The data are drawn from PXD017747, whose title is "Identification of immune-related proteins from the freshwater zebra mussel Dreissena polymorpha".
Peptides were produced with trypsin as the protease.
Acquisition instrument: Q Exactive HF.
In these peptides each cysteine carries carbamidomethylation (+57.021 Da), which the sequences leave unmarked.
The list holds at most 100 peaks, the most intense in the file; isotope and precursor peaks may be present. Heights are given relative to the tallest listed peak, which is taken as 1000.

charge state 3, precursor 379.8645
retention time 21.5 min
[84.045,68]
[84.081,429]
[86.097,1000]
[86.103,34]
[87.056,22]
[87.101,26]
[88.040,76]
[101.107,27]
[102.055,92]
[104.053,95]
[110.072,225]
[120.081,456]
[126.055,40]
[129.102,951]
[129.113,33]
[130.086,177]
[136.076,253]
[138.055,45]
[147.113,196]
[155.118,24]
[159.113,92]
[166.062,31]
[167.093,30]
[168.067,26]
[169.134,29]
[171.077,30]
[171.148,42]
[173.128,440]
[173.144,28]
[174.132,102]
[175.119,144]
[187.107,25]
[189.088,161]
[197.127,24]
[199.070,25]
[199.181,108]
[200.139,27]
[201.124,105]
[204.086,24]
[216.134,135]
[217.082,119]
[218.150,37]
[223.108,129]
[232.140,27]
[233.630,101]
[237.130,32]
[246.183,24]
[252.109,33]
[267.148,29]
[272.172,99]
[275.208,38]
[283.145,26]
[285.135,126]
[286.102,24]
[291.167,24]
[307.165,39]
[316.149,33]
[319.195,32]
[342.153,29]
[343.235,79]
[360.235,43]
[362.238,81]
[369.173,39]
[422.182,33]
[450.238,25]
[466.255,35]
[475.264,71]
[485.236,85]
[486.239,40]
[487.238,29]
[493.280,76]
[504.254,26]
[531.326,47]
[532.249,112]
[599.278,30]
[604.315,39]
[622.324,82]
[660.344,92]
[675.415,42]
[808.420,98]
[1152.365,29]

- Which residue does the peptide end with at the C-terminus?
  That is lysine (K).

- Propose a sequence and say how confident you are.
  LSESVEMSKK
Assignment confidence: near certain, 99%

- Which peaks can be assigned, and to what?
  84.045 -> imm E-H2O; 84.081 -> imm K-NH3; 86.097 -> imm L/I; 87.101 -> imm L/I M+1; 101.107 -> imm K; 102.055 -> imm E; 104.053 -> imm M; 129.102 -> y(1)-H2O; 130.086 -> y(1)-NH3; 147.113 -> y(1); 173.128 -> a(2); 174.132 -> a(2) M+1; 201.124 -> b(2); 275.208 -> y(2); 316.149 -> int(ESV); 362.238 -> y(3); 493.280 -> y(4); 604.315 -> y(5)-H2O; 622.324 -> y(5); 808.420 -> y(7)